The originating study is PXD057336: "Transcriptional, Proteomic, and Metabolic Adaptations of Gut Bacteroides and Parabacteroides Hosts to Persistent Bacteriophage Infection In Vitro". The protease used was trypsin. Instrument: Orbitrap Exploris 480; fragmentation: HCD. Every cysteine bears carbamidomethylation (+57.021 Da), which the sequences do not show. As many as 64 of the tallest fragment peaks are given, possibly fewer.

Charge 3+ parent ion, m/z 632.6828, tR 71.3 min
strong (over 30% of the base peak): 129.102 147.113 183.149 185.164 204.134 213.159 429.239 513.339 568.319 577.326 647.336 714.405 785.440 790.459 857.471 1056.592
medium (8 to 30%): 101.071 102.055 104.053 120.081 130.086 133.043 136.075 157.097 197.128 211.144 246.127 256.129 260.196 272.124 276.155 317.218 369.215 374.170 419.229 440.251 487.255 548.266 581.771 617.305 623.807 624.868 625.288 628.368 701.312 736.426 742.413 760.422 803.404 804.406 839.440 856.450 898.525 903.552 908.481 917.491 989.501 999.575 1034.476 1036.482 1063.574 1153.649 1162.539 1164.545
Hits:
  IVAPAQTTGSIPIVESANK [probable]
Elemental formula: C83H142N22O28
Calculated mass: 1895.0364 Da
Error: -5.2 ppm
Explained intensity: 31%
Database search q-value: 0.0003
Species: Bacteroides intestinalis
Matched peaks: 101.071: immonium Q, 102.055: immonium E, 129.102: y1-H2O, 130.086: y1-NH3, 147.113: y1, 185.164: a2, 213.159: b2, 429.239: y8++, 548.266: y5, 647.336: y6, 742.413: y7-H2O, 760.422: y7, 857.471: y8, 908.481: b10-H2O